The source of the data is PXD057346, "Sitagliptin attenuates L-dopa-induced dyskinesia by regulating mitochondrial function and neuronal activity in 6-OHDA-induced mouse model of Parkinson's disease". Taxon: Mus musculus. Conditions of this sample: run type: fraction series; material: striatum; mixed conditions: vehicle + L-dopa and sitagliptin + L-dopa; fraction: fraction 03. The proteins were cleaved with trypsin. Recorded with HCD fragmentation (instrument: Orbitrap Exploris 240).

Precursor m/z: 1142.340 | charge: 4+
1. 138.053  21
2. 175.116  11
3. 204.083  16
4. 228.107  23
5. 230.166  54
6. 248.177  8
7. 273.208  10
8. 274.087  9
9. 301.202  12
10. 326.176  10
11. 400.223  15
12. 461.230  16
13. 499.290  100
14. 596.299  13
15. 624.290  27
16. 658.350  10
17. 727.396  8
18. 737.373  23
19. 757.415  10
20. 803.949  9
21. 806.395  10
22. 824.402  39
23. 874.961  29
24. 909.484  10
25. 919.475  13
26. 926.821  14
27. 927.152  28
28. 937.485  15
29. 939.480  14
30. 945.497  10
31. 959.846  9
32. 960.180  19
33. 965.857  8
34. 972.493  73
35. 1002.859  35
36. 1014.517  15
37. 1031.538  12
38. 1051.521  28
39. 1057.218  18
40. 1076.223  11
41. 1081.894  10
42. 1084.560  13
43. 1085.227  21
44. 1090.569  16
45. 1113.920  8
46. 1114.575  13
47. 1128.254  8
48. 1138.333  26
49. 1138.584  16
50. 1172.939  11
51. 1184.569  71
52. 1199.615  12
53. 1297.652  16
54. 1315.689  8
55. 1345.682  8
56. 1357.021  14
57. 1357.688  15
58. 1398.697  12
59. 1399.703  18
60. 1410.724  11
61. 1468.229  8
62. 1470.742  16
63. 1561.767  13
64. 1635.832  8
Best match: (tmt)-AC(cam)YLSINPQK(tmt)DEALETEK(tmt)VQYTLPDGSTLDVGPAR
How sure: 99%
Runners-up: none
PTMs: a TMT 6/10/11-plex tag on the N-terminus, carbamidomethylation on C2, a TMT 6/10/11-plex tag on K10 and a TMT 6/10/11-plex tag on K18 | Elemental formula: C192[13C]12H328N47[15N]3O65S | Explained intensity: 64% | Cleavages seen: 21 of 34 | Observed mass: 4565.331 Da | Order taken from the database: P8-D11, A13-L14, E15-K18, P24-D25, G26-T28, L29-D30, G32-A34
Matched peaks:
m/z 175.116: y1+
m/z 400.223: y4+
m/z 499.290: y5+
m/z 727.396: y7+
m/z 972.493: y10+
m/z 1184.569: y12+
m/z 1297.652: y13+
m/z 1398.697: y14+
m/z 1561.767: y15+
m/z 301.202: b1+
m/z 461.230: b2+
m/z 624.290: b3+
m/z 737.373: b4+
m/z 824.402: b5+
m/z 937.485: b6+
m/z 1051.521: b7+
m/z 874.961: b11++
m/z 939.480: b12++
m/z 1031.538: b14++
m/z 926.821: b18+++
m/z 959.846: b19+++
m/z 1090.569: b22+++
m/z 1128.254: b23+++
m/z 326.176: y3-NH3+
m/z 806.395: b5-H2O+
m/z 919.475: b6-H2O+
m/z 273.208: a1+
m/z 596.299: a3+
m/z 230.166: intact tag
m/z 927.152: b18+++ 13C
m/z 960.180: b19+++ 13C
m/z 1399.703: y14+ 13C